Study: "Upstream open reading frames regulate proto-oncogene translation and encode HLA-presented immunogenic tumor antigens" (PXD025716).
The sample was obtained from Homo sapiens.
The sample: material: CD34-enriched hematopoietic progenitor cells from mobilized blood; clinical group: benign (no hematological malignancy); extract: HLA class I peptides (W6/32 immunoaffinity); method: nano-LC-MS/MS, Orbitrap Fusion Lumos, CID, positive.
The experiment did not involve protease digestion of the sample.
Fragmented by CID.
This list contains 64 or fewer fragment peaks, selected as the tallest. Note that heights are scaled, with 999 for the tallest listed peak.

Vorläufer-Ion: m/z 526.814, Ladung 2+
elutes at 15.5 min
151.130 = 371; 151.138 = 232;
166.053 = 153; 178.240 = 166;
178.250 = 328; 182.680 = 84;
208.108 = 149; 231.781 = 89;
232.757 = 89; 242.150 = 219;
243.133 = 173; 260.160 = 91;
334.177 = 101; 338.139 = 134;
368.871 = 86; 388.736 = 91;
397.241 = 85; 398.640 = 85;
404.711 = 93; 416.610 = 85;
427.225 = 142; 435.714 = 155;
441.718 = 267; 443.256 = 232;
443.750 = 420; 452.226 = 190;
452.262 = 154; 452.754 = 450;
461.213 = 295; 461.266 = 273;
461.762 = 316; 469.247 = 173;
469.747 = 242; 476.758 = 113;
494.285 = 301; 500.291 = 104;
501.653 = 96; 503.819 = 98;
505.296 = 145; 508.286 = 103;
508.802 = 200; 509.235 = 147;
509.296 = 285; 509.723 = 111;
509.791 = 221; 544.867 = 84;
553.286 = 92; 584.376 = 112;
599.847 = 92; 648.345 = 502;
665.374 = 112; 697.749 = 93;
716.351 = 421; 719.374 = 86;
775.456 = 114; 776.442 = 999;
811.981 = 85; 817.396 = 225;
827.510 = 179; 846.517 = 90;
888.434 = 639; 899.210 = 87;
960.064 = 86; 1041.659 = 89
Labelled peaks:
260.16	y2
584.38	y5
827.51	y7
469.25	b4
665.37	b6
397.24	b7 2+
461.27	b8 2+
242.15	y2-H2O
243.13	y2-NH3
208.11	b2-H2O
452.23	b4-NH3
648.35	b6-NH3
775.46	b7-H2O
776.44	b7-NH3
452.26	b8-H2O 2+
452.75	b8-NH3 2+
First choice: QPSRPVKQL
Conf.: 99%
Next best: -
Mods: none
Formula: C46H81N15O13
Backbone bonds with an ion: 5 of 8
Precursor neutral mass: 1051.613 Da
Apparently also in the isolation window: RPNNAYTAM[Oxidation] (2+, m/z 527.24): y1 166.05, y3 338.14, b5 553.29, b6 716.35, b7 817.40, b8 888.43